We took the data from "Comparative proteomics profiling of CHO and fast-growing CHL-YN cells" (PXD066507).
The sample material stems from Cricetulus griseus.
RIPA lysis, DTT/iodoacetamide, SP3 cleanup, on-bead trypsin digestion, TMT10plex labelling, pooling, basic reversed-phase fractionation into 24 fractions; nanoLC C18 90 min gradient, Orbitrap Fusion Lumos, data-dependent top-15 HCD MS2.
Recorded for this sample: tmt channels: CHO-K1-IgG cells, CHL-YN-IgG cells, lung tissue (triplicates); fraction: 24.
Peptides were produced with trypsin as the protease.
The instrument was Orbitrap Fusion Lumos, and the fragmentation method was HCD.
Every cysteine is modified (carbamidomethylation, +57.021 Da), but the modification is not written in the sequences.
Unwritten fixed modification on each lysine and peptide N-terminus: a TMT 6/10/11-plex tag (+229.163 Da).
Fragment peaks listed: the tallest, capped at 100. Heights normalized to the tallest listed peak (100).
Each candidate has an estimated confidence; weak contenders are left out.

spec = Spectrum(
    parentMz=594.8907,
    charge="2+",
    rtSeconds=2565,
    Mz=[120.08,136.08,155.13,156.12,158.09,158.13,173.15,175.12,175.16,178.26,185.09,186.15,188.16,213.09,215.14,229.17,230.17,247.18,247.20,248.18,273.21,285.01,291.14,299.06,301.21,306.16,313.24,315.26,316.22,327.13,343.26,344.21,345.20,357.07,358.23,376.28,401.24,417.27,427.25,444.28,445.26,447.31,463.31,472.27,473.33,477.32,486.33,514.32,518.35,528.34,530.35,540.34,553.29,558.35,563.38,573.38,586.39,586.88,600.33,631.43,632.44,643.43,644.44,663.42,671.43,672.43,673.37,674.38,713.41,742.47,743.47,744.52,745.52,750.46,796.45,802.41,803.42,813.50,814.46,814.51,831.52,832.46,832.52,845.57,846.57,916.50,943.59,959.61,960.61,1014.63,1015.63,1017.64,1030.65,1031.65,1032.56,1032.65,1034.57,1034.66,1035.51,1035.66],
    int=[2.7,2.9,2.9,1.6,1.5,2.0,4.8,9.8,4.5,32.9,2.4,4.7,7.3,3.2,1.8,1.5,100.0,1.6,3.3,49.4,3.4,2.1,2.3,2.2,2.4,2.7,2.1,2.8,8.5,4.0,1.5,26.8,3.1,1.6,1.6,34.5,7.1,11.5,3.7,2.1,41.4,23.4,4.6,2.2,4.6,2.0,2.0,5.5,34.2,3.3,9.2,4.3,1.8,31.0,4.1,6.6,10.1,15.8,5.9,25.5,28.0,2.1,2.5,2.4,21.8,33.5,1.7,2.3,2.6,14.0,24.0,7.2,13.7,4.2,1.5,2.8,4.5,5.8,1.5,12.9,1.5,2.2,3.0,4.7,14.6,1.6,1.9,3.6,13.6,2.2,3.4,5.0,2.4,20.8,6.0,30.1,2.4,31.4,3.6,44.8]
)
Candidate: NTIIAAK - 0.98
Formula: C48[13C]8H99N11[15N]2O14; Theoretical neutral mass: 1187.7644 Da; Share of listed intensity explained: 41%; Backbone bonds with an ion: 6 of 6; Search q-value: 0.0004; Measured neutral mass: 1187.767 Da; Order not shown by the fragments: none
Fragment ions: whole tag 230.17, y4^2 316.22, b1 344.21, y1 376.28, a2 417.27, b2-18 427.25, b2 445.26, y2 447.31, y3 518.35, a3 530.35, b3-18 540.34, b3 558.35, y4 631.43, a4 643.43, b4 671.43, b5 742.47, y5 744.52, b6 813.50, y6 845.57